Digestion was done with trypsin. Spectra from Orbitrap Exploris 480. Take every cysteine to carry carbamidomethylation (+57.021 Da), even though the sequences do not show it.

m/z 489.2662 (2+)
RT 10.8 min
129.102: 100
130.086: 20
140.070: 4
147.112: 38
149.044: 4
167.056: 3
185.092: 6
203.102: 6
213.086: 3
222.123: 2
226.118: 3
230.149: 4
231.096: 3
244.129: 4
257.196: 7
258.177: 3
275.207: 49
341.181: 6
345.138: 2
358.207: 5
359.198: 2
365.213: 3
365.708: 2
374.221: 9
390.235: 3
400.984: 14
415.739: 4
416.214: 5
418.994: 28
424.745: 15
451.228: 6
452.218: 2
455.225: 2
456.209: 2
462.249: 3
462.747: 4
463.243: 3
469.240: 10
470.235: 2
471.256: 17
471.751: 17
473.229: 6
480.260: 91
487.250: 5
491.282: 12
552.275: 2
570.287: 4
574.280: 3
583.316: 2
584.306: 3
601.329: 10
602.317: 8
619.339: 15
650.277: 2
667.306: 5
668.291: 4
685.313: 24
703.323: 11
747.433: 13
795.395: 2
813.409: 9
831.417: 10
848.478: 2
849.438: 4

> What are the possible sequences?
ETKQTDKK [confident, 99%]

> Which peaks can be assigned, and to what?
y1-H2O at 129.10; y1-NH3 at 130.09; y1 at 147.11; a2 at 203.10; b2-H2O at 213.09; TK internal at 230.15; b2 at 231.10; b4^2 at 244.13; y2-H2O at 257.20; y2-NH3 at 258.18; y2 at 275.21; b3-H2O at 341.18; QTD internal at 345.14; TKQ internal at 358.21; y6-H2O^2 at 365.21; y6-NH3^2 at 365.71; y6^2 at 374.22; y3 at 390.24; y7-H2O^2 at 415.74; b7^2 at 416.21; y7^2 at 424.75; b4-H2O at 469.24; parent-H2O^2 at 480.26; b4 at 487.25; y4 at 491.28; b5-H2O at 570.29; y5-H2O at 601.33; y5-NH3 at 602.32; y5 at 619.34; b6-H2O at 685.31; b6 at 703.32; y6 at 747.43; b7-H2O at 813.41; b7 at 831.42; y7 at 848.48

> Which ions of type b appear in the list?
b2, b4, b6 and b7.